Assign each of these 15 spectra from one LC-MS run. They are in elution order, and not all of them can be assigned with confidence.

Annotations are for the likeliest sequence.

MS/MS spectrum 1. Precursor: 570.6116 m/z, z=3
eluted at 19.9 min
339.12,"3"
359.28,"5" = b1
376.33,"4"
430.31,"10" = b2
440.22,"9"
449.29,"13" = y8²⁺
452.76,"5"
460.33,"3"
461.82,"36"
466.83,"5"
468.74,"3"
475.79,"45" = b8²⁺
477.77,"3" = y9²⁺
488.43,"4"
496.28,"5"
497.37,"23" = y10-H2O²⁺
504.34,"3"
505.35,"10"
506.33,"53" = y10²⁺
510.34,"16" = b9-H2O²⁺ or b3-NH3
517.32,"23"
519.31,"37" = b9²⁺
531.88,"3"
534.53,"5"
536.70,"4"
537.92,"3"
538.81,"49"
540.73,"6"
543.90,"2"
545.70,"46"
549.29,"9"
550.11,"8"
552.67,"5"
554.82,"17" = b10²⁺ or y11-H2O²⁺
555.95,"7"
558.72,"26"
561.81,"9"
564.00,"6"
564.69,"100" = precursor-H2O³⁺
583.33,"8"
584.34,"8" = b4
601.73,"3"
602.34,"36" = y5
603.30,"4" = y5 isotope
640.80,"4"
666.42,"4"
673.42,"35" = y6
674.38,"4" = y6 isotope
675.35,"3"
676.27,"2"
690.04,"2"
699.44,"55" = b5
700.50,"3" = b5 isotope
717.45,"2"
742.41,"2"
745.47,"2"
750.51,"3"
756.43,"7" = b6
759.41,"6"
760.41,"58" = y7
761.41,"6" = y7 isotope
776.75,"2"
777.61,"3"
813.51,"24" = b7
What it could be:
- [TMT6plex]-EAPGN[Deamidated]GGHSAGPSWR [98%]
Chemical formula: C70[13C]4H109N22[15N]O24; Monoisotopic mass: 1708.8120 Da; Bond coverage: 9 of 14; Residues the ladder does not order: P3-G4, G11-R15

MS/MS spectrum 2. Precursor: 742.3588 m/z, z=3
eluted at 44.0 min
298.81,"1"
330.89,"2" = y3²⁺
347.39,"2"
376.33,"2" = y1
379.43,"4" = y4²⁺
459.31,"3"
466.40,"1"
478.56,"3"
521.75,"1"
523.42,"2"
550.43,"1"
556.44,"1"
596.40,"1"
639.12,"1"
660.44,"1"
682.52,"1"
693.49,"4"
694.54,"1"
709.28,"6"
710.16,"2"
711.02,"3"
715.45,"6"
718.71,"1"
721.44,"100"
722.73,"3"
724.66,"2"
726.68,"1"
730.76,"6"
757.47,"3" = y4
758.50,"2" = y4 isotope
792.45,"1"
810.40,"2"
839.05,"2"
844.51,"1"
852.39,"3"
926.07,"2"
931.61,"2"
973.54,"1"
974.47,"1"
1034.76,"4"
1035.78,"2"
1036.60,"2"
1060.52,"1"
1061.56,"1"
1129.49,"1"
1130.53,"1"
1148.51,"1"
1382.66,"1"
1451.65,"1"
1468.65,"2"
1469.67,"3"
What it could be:
- [TMT6plex]-ENYSSYSSFSSPHM[Oxidation]K[TMT6plex] [90%]
Chemical formula: C92[13C]8H147N21[15N]2O32S; Monoisotopic mass: 2224.0512 Da; Bond coverage: 3 of 14; Residues the ladder does not order: E1-S11, H13-M14

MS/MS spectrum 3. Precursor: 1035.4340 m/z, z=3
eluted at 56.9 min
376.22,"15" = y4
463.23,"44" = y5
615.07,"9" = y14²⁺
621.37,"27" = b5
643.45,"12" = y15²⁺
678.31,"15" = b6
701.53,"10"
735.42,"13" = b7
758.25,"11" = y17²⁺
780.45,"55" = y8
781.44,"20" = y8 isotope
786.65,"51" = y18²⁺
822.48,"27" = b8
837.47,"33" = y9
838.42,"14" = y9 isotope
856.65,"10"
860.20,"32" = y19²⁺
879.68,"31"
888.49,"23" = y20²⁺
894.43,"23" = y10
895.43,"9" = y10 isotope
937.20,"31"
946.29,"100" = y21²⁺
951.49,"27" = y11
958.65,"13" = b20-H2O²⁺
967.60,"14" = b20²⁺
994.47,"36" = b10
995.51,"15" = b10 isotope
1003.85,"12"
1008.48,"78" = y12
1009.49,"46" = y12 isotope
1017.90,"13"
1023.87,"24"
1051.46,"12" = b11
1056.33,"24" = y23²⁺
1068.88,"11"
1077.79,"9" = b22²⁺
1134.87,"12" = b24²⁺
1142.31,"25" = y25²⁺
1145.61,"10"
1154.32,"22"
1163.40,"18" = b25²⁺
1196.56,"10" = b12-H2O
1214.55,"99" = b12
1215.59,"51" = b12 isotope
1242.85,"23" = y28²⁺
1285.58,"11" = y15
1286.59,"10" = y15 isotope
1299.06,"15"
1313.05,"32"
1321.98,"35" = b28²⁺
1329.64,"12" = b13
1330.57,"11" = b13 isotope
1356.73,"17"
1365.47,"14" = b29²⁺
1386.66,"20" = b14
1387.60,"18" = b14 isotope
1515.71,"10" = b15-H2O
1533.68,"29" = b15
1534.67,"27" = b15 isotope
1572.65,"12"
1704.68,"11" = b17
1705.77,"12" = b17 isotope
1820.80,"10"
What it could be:
- [TMT6plex]-GGGGYGGSGDGYN[Deamidated]GFGNDGGYGGGGPGYSGGSR [75%]
- [TMT6plex]-GGGGYGGSGDGYNGFGN[Deamidated]DGGYGGGGPGYSGGSR [15%]
The fragments leave the site open.

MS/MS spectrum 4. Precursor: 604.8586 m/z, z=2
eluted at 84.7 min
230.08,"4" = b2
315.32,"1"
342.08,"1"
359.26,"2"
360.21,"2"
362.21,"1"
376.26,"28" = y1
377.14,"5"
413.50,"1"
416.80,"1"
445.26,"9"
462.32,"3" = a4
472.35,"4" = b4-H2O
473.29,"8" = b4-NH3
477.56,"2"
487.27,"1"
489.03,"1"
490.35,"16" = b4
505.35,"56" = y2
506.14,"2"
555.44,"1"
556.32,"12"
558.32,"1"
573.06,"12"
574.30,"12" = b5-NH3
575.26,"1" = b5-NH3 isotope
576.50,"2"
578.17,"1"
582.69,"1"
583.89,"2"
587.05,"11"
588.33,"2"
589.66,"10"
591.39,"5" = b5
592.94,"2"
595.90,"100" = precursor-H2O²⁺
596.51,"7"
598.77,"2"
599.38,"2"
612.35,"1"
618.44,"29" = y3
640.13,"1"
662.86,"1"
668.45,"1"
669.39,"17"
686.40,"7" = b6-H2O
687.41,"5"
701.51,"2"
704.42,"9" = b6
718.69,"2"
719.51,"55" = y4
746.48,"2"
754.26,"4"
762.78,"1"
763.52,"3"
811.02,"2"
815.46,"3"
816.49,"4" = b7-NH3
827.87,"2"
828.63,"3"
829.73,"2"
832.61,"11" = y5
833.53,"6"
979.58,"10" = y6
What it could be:
- QTFITLEK[TMT6plex] [99%]
Chemical formula: C53[13C]4H94N11[15N]O16; Monoisotopic mass: 1207.7015 Da; Bond coverage: 6 of 7; Residues the ladder does not order: Q1-T2

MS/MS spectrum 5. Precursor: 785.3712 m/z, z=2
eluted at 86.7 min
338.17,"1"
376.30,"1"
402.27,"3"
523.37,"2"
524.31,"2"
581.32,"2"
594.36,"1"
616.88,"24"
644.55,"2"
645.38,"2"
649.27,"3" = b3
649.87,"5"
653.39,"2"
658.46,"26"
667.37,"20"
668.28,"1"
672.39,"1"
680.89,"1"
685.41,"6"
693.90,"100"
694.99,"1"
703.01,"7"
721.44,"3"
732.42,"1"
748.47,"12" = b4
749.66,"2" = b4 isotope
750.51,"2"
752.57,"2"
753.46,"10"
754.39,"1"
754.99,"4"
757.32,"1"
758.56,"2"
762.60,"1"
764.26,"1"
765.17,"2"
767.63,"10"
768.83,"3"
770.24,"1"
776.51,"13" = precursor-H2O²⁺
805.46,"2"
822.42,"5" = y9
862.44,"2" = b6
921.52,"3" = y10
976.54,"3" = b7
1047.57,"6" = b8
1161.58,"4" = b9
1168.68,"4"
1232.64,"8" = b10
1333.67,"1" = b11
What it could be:
- [TMT6plex]-C[Carbamidomethyl]MQVGGNANATAF [99%]
Chemical formula: C62[13C]4H105N18[15N]O21S2; Monoisotopic mass: 1568.7278 Da; Bond coverage: 8 of 12; Residues the ladder does not order: C1-Q3, A12-F13

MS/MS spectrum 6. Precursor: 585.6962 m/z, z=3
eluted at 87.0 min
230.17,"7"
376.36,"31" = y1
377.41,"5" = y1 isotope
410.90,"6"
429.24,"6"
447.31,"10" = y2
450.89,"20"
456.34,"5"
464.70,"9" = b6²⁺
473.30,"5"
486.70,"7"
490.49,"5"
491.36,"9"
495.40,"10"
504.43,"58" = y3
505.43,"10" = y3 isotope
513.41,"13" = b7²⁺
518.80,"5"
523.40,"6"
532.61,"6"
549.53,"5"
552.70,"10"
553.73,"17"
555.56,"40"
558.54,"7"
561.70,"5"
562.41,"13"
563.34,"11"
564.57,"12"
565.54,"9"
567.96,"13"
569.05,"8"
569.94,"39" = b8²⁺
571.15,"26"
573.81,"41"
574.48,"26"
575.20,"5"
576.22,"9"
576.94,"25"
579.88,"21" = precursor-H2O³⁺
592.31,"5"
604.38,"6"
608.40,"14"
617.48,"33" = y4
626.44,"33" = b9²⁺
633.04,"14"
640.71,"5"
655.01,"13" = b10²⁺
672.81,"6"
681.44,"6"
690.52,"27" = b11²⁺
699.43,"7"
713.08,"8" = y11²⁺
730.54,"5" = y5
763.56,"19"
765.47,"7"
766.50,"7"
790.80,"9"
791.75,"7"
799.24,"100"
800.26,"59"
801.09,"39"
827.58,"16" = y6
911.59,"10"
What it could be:
- [TMT6plex]-TLRPC[Carbamidomethyl]APILGAK[TMT6plex] [99%]
Chemical formula: C73[13C]8H141N19[15N]2O19S; Monoisotopic mass: 1754.0642 Da; Bond coverage: 7 of 11; Residues the ladder does not order: L2-A6

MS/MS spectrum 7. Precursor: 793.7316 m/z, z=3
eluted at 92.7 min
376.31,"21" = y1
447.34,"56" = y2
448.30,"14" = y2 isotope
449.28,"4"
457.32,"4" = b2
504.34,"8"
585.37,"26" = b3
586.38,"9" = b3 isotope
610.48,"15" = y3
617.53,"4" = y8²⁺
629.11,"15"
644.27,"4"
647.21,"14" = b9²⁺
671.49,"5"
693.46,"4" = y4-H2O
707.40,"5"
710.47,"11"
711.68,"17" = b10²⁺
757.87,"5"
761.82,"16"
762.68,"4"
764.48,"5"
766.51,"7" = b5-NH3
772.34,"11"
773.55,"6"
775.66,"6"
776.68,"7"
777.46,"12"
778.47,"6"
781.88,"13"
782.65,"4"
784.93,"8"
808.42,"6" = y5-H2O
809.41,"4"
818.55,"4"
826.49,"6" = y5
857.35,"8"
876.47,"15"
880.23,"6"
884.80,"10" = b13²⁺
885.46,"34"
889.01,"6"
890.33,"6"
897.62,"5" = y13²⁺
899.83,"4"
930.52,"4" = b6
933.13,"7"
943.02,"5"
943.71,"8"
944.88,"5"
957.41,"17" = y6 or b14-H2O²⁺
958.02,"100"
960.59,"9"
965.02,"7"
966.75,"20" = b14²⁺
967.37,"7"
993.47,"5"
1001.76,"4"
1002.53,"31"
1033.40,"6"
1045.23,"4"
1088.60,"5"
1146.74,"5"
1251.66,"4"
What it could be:
- [TMT6plex]-QVQPTM[Oxidation]SQFEMDTYAK[TMT6plex] isolated at M+1 [90%]
Chemical formula: C98[13C]8H166N22[15N]2O33S2; Monoisotopic mass: 2377.1700 Da; Bond coverage: 10 of 15; Residues the ladder does not order: Q1-V2, P4-M6, S7-Q8, D12-T13

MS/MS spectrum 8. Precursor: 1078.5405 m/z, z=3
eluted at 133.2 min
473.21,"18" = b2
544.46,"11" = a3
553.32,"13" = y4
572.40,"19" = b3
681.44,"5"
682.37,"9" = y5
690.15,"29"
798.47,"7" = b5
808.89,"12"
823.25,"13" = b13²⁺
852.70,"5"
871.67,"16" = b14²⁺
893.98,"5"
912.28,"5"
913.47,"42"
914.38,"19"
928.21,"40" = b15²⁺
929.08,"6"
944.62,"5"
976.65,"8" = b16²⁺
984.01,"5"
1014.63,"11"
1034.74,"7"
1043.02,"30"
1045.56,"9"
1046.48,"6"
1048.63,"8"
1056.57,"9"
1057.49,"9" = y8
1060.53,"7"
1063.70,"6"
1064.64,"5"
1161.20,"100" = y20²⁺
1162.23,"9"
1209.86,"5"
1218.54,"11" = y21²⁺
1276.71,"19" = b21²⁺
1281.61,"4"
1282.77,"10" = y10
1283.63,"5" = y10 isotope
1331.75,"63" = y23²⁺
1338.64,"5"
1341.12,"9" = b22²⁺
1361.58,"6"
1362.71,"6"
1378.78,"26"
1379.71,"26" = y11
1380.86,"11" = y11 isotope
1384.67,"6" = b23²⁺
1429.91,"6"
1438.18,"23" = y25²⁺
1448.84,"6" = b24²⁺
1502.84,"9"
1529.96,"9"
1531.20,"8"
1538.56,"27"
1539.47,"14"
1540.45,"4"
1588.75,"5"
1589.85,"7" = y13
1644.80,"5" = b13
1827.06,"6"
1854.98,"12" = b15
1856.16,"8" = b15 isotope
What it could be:
- [TMT6plex]-ENVPENSRPATGYPLPPQIFN[Deamidated]ESQYR [65%]
- [TMT6plex]-ENVPEN[Deamidated]SRPATGYPLPPQIFNESQYR [25%]
The fragments leave the site open.

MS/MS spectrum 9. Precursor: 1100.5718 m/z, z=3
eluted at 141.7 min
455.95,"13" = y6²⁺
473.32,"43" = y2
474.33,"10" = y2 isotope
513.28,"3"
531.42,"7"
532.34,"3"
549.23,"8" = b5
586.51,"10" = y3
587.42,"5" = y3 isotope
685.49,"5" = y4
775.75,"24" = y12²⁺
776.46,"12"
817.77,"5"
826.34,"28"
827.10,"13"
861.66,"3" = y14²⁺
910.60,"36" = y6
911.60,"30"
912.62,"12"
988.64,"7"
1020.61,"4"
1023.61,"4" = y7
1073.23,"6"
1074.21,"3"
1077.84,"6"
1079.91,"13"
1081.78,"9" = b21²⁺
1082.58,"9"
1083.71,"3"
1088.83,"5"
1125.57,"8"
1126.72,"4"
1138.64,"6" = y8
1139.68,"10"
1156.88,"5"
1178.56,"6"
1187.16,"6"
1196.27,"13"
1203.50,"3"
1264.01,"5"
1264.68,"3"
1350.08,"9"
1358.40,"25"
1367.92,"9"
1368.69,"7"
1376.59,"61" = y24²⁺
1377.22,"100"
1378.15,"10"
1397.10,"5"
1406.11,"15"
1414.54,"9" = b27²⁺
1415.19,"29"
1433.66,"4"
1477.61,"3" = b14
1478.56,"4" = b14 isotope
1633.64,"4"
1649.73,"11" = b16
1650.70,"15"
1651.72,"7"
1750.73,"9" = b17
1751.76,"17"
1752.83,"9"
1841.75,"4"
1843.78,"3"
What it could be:
- FSNSIPQSQTGNSETATPTNVDLPQVIPK[TMT6plex] [90%]
Chemical formula: C140[13C]4H232N37[15N]O50; Monoisotopic mass: 3298.6884 Da; Bond coverage: 11 of 28; Residues the ladder does not order: F1-I5, P6-E14, P18-V21, P24-Q25, P28-K29

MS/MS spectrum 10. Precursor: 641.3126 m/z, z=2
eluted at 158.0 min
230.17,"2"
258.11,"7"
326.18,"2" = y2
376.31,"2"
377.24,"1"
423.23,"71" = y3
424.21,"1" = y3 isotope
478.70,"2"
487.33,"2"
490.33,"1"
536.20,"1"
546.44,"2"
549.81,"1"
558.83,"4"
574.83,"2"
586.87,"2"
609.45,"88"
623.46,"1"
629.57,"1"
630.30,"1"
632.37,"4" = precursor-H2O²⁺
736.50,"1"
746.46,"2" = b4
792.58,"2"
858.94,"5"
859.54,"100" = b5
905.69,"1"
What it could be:
- [TMT6plex]-LC[Carbamidomethyl]QDLPC[Carbamidomethyl]F [65%]
- something else [35%]

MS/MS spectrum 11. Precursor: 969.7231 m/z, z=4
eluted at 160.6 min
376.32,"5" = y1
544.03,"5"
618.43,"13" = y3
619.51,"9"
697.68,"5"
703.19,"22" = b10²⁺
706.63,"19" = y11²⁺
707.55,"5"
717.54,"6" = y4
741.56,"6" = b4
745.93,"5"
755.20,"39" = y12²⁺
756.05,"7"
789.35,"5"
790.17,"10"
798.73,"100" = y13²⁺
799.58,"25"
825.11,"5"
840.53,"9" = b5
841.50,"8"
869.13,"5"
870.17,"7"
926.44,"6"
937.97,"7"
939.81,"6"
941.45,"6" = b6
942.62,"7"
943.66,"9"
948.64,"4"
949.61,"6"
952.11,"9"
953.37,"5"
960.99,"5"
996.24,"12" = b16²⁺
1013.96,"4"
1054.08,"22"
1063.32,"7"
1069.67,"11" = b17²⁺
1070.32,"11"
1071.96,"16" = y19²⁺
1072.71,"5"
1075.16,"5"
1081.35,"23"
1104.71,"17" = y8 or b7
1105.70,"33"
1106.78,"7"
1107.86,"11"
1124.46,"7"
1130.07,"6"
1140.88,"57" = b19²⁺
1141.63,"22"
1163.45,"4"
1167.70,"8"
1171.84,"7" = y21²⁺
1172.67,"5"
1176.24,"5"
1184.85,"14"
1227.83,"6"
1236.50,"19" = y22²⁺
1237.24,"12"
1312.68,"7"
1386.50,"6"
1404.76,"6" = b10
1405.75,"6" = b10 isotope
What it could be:
- [TMT6plex]-C[Carbamidomethyl]FGFVTYSNVEEADAAM[Oxidation]AASPHAVDGNTVELK[TMT6plex] isolated at M+1 [40%]
- [TMT6plex]-C[Carbamidomethyl]FGFVTYSN[Deamidated]VEEADAAM[Oxidation]AASPHAVDGNTVELK[TMT6plex] [35%]
- something else [25%]
A deamidated peptide is hard to tell from a heavier isotope of the unmodified one.

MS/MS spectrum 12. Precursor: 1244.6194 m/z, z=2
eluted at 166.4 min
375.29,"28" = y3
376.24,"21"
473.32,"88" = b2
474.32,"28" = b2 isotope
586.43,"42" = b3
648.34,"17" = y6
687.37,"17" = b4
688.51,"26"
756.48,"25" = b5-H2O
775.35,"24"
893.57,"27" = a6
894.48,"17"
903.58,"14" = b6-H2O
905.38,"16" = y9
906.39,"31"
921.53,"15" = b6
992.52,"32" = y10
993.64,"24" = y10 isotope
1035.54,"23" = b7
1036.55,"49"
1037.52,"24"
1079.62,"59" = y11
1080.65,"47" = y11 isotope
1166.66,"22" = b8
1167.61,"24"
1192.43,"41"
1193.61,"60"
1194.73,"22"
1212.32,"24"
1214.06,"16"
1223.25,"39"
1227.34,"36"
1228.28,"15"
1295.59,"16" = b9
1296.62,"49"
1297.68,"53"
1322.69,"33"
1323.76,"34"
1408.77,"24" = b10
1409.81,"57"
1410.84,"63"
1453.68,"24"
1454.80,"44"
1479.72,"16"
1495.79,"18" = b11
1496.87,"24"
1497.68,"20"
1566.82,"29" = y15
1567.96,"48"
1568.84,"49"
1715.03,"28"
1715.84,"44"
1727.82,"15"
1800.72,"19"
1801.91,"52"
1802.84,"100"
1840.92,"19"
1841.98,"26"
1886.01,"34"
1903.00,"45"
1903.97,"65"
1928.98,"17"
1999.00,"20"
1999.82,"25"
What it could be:
- [TMT6plex]-QDLTSFNMELSSSGISADLSR isolated at M+1 [85%]
- [TMT6plex]-QDLTSFN[Deamidated]MELSSSGISADLSR [15%]
A deamidated peptide is hard to tell from a heavier isotope of the unmodified one.
Chemical formula: C101[13C]4H172N27[15N]O39S; Monoisotopic mass: 2486.2162 Da; Bond coverage: 12 of 20; Residues the ladder does not order: Q1-D2, S5-F6, S13-I15, S16-D18, L19-R21

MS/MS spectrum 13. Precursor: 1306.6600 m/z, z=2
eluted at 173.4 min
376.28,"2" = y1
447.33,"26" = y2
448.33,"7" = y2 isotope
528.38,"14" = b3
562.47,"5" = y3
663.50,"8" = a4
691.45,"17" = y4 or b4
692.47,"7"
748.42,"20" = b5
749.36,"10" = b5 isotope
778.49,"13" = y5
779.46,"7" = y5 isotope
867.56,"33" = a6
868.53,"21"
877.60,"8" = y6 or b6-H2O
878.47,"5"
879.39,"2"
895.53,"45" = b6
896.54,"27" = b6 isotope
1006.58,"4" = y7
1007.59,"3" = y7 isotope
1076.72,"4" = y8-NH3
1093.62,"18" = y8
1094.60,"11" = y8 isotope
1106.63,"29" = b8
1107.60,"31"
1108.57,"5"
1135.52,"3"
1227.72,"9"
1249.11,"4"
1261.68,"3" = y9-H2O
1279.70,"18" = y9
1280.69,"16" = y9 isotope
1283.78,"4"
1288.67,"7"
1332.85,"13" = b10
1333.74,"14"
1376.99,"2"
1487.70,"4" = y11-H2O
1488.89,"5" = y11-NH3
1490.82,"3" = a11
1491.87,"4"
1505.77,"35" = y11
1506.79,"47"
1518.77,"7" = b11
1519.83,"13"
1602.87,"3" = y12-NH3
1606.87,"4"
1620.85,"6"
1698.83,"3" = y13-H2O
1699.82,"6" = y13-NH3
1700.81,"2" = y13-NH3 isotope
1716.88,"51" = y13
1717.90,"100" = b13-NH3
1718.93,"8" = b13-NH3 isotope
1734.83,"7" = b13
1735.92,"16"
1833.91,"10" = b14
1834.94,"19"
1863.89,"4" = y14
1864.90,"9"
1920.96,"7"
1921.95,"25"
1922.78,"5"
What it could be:
- [TMT6plex]-LGQYGFPNPEWSEVSEDAK[TMT6plex] isolated at M+1 [95%]
Chemical formula: C113[13C]8H177N25[15N]2O37; Monoisotopic mass: 2610.3008 Da; Bond coverage: 12 of 18; Residues the ladder does not order: L1-Q3, Y4-G5, P7-N8, P9-E10, S15-E16

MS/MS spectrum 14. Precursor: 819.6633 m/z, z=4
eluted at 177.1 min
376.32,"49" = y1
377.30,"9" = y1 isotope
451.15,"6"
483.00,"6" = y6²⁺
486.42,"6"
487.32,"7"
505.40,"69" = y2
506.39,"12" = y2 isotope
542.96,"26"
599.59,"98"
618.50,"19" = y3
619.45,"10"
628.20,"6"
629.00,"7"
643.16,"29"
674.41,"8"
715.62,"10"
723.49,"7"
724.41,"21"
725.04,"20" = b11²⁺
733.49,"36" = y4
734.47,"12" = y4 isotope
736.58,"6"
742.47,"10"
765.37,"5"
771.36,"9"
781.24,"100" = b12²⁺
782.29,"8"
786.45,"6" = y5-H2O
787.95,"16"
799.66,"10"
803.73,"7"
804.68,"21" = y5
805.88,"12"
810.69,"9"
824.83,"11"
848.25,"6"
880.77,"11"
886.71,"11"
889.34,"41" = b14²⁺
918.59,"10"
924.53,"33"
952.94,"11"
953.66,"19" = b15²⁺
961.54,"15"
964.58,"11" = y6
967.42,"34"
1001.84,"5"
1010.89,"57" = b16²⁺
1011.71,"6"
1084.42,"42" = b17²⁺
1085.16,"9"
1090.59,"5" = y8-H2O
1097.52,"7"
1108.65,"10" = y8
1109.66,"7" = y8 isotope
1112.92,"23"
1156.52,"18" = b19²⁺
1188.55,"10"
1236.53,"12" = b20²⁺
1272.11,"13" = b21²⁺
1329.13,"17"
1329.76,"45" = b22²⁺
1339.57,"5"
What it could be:
- [TMT6plex]-RPSEGQ[Deamidated]SLISYLSEQDFGSC[Carbamidomethyl]ADLEK[TMT6plex] [70%]
- [TMT6plex]-RPSEGQSLISYLSEQDFGSC[Carbamidomethyl]ADLEK[TMT6plex] isolated at M+1 [10%]
- [TMT6plex]-RPSEGQSLISYLSEQ[Deamidated]DFGSC[Carbamidomethyl]ADLEK[TMT6plex] [10%]
A deamidated peptide is hard to tell from a heavier isotope of the unmodified one.

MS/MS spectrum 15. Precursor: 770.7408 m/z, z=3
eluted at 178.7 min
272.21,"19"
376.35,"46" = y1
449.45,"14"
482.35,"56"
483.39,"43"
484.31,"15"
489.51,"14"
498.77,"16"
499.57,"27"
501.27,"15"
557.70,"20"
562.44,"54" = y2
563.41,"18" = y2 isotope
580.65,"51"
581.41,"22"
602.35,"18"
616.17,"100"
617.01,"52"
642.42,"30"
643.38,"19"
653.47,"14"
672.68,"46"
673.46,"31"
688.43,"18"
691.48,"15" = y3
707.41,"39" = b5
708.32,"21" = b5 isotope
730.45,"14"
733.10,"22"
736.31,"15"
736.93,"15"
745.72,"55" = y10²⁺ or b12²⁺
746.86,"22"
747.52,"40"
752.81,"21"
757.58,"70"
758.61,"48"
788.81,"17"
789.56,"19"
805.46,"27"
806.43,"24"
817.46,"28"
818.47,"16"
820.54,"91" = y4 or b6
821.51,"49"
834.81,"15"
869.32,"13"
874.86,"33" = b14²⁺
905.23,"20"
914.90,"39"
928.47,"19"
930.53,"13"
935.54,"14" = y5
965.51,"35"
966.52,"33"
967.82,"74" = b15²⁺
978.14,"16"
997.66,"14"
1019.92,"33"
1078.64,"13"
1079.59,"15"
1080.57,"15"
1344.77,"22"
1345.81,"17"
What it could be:
- [TMT6plex]-GISGYLPTLNEDEEWK[TMT6plex] isolated at M+1 [45%]
- [TMT6plex]-GISGYLPTLN[Deamidated]EDEEWK[TMT6plex] [30%]
- something else [25%]
A deamidated peptide is hard to tell from a heavier isotope of the unmodified one.

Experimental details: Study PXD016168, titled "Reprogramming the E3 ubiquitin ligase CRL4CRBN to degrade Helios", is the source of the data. The analysed material came from Homo sapiens. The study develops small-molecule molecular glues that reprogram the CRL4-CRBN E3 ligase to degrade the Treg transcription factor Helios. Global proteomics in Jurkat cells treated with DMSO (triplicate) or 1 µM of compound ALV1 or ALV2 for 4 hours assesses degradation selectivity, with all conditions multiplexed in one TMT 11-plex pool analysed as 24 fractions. The sample: run type: fraction series; strain: Jurkat; material: cells; health: T-cell acute lymphoblastic leukemia cell line; time: 4 hours; tmt channels: vehicle (DMSO) x3, ALV1 1 µM, ALV2 1 µM; fraction: 8. The proteins underwent trypsin digestion. The mass spectrometer used was Orbitrap Fusion Lumos, with CID as the fragmentation method. Fragment tolerance: 0.5 m/z.